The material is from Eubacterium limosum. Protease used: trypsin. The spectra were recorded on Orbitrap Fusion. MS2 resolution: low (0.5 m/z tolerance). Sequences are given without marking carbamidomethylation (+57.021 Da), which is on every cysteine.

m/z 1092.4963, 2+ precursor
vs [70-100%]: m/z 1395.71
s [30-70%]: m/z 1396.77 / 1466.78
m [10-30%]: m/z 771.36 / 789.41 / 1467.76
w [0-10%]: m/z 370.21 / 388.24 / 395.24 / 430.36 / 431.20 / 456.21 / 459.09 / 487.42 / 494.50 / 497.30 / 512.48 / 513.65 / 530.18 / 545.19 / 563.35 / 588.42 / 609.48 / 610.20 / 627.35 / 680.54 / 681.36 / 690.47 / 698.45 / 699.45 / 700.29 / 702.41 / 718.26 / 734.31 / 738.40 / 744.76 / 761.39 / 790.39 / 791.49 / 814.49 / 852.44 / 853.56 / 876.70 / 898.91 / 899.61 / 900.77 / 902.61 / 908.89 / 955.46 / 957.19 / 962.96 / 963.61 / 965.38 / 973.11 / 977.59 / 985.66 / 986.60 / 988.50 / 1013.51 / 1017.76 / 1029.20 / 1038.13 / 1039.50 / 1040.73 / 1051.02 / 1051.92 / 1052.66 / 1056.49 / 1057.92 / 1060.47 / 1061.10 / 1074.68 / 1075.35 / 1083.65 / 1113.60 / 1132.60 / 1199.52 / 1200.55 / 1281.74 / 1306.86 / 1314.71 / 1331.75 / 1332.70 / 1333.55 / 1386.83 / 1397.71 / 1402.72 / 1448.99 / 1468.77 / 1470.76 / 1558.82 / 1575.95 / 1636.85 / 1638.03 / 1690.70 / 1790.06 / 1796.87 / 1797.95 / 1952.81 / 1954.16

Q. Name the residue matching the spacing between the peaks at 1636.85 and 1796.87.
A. Measured gap 160.02 versus residue mass 160.03: a match to cysteine (C) with carbamidomethylation.

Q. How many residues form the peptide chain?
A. Its length is 20 residues.

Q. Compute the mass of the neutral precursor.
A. 2182.978 Da, from (m/z − 1.00728) × 2.

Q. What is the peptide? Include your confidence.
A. CVGACGLAPVM(ox)SINEDVYGR, 0.99

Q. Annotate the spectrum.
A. 1395.71 is y12; 1396.77 is y12 13C; 1466.78 is y13; 789.41 is b8; 1467.76 is y13 13C; 771.36 is b8-H2O; 852.44 is y7; 1332.70 is b13; 1052.66 is y9; 718.26 is b7; 1199.52 is y10; 1636.85 is y15; 962.96 is y18++; 898.91 is y16++; 609.48 is y5; 698.45 is y12++; 761.39 is a8; 690.47 is a7; 1200.55 is y10 13C; 985.66 is b10; 1083.65 is p-H2O++; 853.56 is y7 13C; 1952.81 is b18; 1333.55 is b13 13C; 700.29 is b7-H2O; 1796.87 is y16; 395.24 is y3; 1558.82 is b15-NH3; 1132.60 is b11; 1638.03 is y15 13C; 790.39 is b8 13C; 738.40 is y6; 986.60 is b10 13C